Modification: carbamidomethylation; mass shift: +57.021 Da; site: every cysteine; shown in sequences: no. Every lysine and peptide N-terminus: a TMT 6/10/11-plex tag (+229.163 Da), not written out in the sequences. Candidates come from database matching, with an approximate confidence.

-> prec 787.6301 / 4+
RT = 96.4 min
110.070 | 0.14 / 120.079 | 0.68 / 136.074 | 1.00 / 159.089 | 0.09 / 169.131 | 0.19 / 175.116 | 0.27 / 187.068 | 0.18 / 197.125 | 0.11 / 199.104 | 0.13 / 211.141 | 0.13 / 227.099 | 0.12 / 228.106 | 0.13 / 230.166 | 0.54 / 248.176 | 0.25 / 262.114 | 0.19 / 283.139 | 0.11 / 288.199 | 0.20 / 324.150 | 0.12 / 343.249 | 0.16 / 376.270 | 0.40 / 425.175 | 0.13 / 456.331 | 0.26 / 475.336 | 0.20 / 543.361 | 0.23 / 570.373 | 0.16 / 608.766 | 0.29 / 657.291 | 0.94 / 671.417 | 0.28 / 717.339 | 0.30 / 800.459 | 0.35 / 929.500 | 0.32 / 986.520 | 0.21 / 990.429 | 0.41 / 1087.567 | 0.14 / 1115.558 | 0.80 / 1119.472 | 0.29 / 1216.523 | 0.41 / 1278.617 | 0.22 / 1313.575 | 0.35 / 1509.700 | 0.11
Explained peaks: 175.116: y1+ | 288.199: y2+ | 717.339: y6+ | 990.429: y9+ | 1119.472: y10+ | 1216.523: y11+ | 608.766: y11++ | 1313.575: y12+ | 657.291: y12++ | 1509.700: y14+ | 343.249: b1+ | 456.331: b2+ | 543.361: b3+ | 671.417: b4+ | 800.459: b5+ | 929.500: b6+ | 986.520: b7+ | 1115.558: b8+ | 1278.617: b9+ | 1087.567: a8+ | 169.131: int(VP-CO) | 187.068: int(EG) | 197.125: int(VP) | 199.104: int(PE-CO) | 227.099: int(PE) | 262.114: int(FN) | 324.150: int(PPE) | 425.175: int(YFN) | 120.079: F immonium | 136.074: Y immonium | 230.166: tag ion
What it could be:
* LLSQEEGEYFNVPVPPEGSEGNEELR (99%)
Modifications: only the fixed ones | Molecular formula: C135[13C]4H212N33[15N]O49 | Error: -10.6 ppm | Explained intensity: 86% | Bonds covered: 17 of 25 | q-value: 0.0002 | Protein's organism: Mus musculus | Order not shown by the fragments: F10-V12, P13-V14, G18-E20, G21-E24

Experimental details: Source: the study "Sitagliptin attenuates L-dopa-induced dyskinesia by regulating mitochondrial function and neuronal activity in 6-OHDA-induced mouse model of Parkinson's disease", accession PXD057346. The sample derives from Mus musculus. The study tests whether sitagliptin, an antidiabetic drug, reduces L-dopa-induced dyskinesia in a mouse model of Parkinson's disease made by unilateral 6-OHDA lesion. Lesioned mice received L-dopa with vehicle or with sitagliptin for 11 days, and striatal proteomes were compared by TMT 11-plex labelling with high-pH fractionation. Experimental condition: run type: fraction series; material: striatum; mixed conditions: vehicle + L-dopa and sitagliptin + L-dopa; fraction: fraction 07. Digestion was done with trypsin. Tandem mass spectra were obtained on Orbitrap Exploris 240 by means of HCD fragmentation.